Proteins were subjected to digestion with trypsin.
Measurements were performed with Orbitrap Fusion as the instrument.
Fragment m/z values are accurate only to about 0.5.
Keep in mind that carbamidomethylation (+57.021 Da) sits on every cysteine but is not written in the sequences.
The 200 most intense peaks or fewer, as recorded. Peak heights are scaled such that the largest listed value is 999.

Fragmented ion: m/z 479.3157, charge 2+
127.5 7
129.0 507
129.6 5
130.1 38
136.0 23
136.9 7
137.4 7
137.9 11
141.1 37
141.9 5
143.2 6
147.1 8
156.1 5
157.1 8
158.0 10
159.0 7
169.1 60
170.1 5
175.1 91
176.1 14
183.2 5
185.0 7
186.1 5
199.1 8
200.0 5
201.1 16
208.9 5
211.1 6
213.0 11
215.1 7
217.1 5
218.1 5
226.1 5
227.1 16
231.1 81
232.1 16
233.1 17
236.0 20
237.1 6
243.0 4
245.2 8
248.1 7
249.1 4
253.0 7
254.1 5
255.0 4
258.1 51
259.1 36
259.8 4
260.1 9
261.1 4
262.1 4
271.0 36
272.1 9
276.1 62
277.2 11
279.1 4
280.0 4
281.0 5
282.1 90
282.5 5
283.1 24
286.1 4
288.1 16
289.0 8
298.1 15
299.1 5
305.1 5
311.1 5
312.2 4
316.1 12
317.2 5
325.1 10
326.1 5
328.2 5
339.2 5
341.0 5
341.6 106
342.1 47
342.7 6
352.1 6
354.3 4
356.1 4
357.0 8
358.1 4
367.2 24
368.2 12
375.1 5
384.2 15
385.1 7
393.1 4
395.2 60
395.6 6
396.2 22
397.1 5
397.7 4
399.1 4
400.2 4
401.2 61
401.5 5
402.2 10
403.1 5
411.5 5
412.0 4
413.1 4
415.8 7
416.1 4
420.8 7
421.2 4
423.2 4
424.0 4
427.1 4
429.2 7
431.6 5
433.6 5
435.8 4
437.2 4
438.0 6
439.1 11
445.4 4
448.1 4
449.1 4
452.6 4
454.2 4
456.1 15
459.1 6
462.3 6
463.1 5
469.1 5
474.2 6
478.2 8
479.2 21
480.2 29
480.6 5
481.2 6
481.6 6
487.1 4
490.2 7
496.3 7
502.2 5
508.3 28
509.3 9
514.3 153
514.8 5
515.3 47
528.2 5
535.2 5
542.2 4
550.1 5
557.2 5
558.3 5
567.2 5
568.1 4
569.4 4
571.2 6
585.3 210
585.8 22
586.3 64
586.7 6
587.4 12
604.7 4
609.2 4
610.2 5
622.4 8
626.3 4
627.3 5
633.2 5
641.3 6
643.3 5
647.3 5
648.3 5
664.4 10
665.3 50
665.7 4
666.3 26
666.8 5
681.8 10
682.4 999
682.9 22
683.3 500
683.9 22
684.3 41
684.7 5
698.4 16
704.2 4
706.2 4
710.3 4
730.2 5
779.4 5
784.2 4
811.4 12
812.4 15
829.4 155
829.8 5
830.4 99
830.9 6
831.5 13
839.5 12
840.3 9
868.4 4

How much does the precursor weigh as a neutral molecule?
956.617 Da, from (m/z − 1.00728) × 2.

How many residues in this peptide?
Its length is 8 residues.

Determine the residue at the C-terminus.
It is arginine (R).

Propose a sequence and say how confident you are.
{"KFPALLLR": "confident, 99%"}

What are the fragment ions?
175.1 y1, 258.1 b2-H2O, 271.0 y2-NH3, 276.1 b2, 341.6 y6++, 401.2 y3, 514.3 y4, 585.3 y5, 665.3 y6-NH3, 682.4 y6, 829.4 y7

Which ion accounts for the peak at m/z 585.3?
That's y5 at m/z 585.3, in other words the last 5 residues (ALLLR), charge 1+.